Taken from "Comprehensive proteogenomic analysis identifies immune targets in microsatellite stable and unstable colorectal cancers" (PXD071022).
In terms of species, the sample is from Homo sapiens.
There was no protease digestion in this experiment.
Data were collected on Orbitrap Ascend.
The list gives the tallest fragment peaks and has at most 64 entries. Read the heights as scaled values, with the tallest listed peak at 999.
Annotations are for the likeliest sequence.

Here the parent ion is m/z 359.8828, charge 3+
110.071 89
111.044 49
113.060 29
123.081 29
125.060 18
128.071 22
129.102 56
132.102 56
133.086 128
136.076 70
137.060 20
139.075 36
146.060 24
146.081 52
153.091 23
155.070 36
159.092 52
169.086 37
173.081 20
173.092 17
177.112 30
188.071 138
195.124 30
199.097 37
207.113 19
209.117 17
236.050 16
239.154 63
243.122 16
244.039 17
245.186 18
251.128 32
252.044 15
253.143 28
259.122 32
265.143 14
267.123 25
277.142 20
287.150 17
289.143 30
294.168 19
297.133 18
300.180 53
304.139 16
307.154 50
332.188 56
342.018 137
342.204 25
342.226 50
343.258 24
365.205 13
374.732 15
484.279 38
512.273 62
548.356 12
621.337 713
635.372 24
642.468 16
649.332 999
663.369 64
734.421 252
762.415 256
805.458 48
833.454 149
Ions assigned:
110.07 Imm-H
132.10 y1
139.08 b2-17^2
245.19 y2
277.14 b2-17
294.17 b2
365.21 b3
484.28 a4
512.27 b4
621.34 a5
649.33 b5
734.42 a6
762.42 b6
805.46 a7
833.45 b7
Plausible peptides:
#1 HRAFHLALL [99%]
Elemental formula: C51H80N16O10; Mass error: +2.1 ppm; Cleavages seen: 7 of 8; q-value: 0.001; Species: Homo sapiens